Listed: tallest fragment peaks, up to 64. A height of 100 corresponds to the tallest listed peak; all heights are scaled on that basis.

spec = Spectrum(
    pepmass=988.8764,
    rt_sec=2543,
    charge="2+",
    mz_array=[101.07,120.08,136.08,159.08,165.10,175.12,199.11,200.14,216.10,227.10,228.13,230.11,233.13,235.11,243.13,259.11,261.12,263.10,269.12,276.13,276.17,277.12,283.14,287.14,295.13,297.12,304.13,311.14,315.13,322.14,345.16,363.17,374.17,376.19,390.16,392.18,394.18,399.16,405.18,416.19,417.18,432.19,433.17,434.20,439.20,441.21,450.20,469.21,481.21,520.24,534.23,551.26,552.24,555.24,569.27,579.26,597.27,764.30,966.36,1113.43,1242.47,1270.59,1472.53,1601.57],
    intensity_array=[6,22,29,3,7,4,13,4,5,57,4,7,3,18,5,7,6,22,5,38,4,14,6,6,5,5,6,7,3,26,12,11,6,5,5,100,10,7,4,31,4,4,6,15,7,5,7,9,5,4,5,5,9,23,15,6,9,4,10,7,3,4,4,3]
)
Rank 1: DFIEDDEFSDEDDETR [confident]
Mods: none | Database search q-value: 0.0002 | Taxon: Saccharomyces cerevisiae | Specificity: one end was not made by the enzyme | Order taken from the database: D1-F2, S9-D10, E11-D12, D13-E14
Peak assignments: immonium F = 120.08, b2 = 263.10, a2 = 235.11, y8 = 966.36, y9 = 1113.43, b3 = 376.19, y4 = 520.24, y1 = 175.12, y2 = 276.17, y12 = 1472.53, y6 = 764.30, y10 = 1242.47, y13 = 1601.57

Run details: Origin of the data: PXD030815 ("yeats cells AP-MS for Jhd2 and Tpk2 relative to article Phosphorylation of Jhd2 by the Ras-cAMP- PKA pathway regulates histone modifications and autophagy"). Taxon: Saccharomyces cerevisiae. The sample: material: affinity-purified protein complexes from cell lysate; medium: YPD rich medium; time: grown to OD600 1.0; extract: anti-FLAG or IgG bead affinity purification, on-bead trypsin digest. The protease here was trypsin. Acquired on Q Exactive HF with HCD.